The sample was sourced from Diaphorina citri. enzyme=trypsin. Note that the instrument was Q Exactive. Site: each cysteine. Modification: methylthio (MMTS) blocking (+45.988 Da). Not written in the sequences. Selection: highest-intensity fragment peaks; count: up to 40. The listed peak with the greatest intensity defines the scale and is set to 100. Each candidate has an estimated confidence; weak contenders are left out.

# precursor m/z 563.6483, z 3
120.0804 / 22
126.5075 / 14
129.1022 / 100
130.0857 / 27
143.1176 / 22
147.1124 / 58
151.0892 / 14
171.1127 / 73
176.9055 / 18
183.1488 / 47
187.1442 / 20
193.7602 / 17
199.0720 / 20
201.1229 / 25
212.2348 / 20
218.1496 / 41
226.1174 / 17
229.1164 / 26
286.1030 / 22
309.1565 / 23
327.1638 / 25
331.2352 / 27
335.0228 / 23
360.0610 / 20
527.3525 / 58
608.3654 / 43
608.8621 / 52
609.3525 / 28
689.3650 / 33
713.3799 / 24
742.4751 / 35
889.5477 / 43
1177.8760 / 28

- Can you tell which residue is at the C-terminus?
  Lysine, i.e. K.

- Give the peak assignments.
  {"immonium F": 120.0804, "y1-H2O": 129.1022, "y1-NH3": 130.0857, "a2": 143.1176, "y1": 147.1124, "b2": 171.1127, "y2-NH3": 201.1229, "y2": 218.1496, "b4-H2O": 327.1638, "y3": 331.2352, "y5": 527.3525, "y11 2+": 608.3654, "y11 2+ isotope": 608.8621, "int PTQFSK": 689.3650, "y7": 742.4751, "y8": 889.5477}

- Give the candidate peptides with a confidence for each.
  IGSSEPTQFSKPVLAK
Confidence in the match: secure, 99%

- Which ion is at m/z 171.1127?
  m/z 171.1127, ion b2, the first 2 residues (IG), charge 1+.

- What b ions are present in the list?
  b2.

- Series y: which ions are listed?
  y1, y2, y3, y5, y7, y8 and y11.

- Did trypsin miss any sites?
  None present.